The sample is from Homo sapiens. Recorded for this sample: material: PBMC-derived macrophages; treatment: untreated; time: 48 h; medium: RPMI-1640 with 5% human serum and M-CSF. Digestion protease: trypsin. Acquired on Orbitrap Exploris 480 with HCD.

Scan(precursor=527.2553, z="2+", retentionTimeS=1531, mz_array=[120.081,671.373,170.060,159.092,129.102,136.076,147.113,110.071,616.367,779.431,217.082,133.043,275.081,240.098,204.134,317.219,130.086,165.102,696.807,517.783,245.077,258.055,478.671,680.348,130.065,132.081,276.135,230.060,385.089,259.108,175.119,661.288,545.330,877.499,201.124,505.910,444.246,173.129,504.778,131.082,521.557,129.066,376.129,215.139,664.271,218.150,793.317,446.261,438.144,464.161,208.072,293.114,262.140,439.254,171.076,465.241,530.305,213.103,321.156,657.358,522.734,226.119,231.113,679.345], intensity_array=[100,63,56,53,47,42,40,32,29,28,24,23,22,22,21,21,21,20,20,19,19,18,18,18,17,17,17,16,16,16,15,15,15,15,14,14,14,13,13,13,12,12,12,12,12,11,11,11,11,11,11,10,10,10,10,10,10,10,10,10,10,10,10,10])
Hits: {"C[Carbamidomethyl]NYAVELGK": 0.99}
Mods: carbamidomethylation on C1 | Elemental formula: C45H72N12O15S | Share of listed intensity explained: 28% | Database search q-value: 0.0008 | Precursor neutral mass: 1052.496 Da | Cleavage: one end was not made by the enzyme | Residues the ladder does not order: C1-N2
Ions assigned: 147.113 is y1; 204.134 is y2; 317.219 is y3; 446.261 is y4; 545.330 is y5; 616.367 is y6; 779.431 is y7; 275.081 is b2; 438.144 is b3; 129.102 is y1-H2O; 130.086 is y1-NH3; 258.055 is b2-NH3; 133.043 is a1; 136.076 is immonium Y